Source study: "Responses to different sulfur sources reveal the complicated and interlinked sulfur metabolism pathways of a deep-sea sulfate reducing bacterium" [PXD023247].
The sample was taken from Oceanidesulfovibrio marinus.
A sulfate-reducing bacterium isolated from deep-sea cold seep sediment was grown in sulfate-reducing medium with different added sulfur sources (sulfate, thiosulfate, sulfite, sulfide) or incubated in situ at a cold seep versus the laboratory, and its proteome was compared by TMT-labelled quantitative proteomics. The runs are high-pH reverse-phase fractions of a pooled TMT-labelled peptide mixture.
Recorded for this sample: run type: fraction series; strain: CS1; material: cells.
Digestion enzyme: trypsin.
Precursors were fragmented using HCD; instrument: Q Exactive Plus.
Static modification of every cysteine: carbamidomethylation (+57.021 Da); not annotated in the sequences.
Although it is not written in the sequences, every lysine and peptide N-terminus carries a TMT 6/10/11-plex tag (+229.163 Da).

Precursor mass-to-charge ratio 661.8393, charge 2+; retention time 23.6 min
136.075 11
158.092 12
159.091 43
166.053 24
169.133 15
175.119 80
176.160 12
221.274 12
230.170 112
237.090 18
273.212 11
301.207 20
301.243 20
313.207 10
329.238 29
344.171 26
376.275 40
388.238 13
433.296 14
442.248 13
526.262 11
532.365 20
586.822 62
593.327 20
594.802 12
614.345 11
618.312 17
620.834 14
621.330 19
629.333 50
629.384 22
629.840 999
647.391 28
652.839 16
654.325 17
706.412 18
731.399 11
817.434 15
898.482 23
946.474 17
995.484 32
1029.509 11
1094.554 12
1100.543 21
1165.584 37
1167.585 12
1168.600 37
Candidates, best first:
#1 M[Oxidation]ELTNGAWR (probable, 90%)
Chemical formula: C54[13C]4H92N15[15N]O17S
Monoisotopic mass: 1321.6652 Da
Matched intensity: 65%
Bonds covered: 3 of 8
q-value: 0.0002
Measured neutral mass: 1321.664 Da
Stretches of unproven order: L3-W8
Interpreted peaks:
136.075 11 none
158.092 12 y1-NH3
159.091 43 immonium W
166.053 24 none
169.133 15 none
175.119 80 y1
176.160 12 none
221.274 12 none
230.170 112 intact tag
237.090 18 none
273.212 11 none
301.207 20 none
301.243 20 none
313.207 10 none
329.238 29 none
344.171 26 y2-NH3
376.275 40 none
388.238 13 none
433.296 14 none
442.248 13 b2-CH4SO
526.262 11 none
532.365 20 none
586.822 62 none
593.327 20 none
594.802 12 none
614.345 11 none
618.312 17 none
620.834 14 none
621.330 19 none
629.333 50 none
629.384 22 none
629.840 999 precursor-CH4SO++
647.391 28 none
652.839 16 precursor-H2O++
654.325 17 none
706.412 18 none
731.399 11 none
817.434 15 y7
898.482 23 b7-CH4SO
946.474 17 y8
995.484 32 none
1029.509 11 none
1094.554 12 none
1100.543 21 none
1165.584 37 none
1167.585 12 none
1168.600 37 none
Probably mixed in: VCEICGK [z=2] - 376.275 -> y1; 433.296 -> y2; 593.327 -> y3; 618.312 -> b3; 706.412 -> y4; 731.399 -> b4; 995.484 -> y6